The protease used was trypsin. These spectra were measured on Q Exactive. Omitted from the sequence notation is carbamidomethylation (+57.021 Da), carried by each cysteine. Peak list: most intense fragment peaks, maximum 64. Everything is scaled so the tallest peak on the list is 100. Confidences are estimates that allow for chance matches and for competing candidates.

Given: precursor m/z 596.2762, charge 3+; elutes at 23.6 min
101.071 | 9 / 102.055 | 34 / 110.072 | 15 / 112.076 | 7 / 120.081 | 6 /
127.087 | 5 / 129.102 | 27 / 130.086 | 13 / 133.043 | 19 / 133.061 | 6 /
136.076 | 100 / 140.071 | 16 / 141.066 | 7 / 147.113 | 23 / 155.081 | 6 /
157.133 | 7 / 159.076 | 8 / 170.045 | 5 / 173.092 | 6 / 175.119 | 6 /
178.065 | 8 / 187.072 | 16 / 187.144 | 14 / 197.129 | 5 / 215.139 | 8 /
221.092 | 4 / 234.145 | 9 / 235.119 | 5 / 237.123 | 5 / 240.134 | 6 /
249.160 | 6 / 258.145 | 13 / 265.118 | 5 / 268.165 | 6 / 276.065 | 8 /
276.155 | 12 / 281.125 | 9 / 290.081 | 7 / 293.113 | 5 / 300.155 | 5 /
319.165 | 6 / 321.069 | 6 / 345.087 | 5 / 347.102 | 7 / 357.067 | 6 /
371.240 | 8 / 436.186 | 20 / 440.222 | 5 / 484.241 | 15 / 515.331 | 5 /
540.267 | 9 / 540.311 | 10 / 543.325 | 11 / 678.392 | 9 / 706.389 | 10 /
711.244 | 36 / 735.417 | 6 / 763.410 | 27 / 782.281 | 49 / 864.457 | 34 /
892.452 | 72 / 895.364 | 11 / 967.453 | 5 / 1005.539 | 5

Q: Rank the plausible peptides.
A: TLRATYGELADCCEK
ID confidence: high
Competing matches: none

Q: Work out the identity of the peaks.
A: 136.08 = imm. Y | 892.45 = b8 | 782.28 = y6 | 711.24 = y5 | 102.06 = imm. E | 864.46 = a8 | 129.10 = y1-H2O | 763.41 = b7 | 147.11 = y1 | 436.19 = y3 | 133.04 = imm. C(cam) | 187.07 = internal-GE | 187.14 = a2 | 130.09 = y1-NH3 | 258.15 = y2-H2O | 276.16 = y2 | 543.33 = b5 | 895.36 = y7 | 706.39 = b6 | 678.39 = a6 | 276.07 = internal-DC | 159.08 = internal-GE-CO | 215.14 = b2 | 371.24 = b3 | 347.10 = internal-ADC | 290.08 = internal-CE | 155.08 = internal-AT-H2O | 735.42 = a7 | 321.07 = internal-CC | 173.09 = internal-AT | 197.13 = b2-H2O | 515.33 = a5 | 237.12 = internal-TY-CO | 265.12 = internal-TY | 300.16 = internal-GEL | 1005.54 = b9 | 221.09 = internal-YG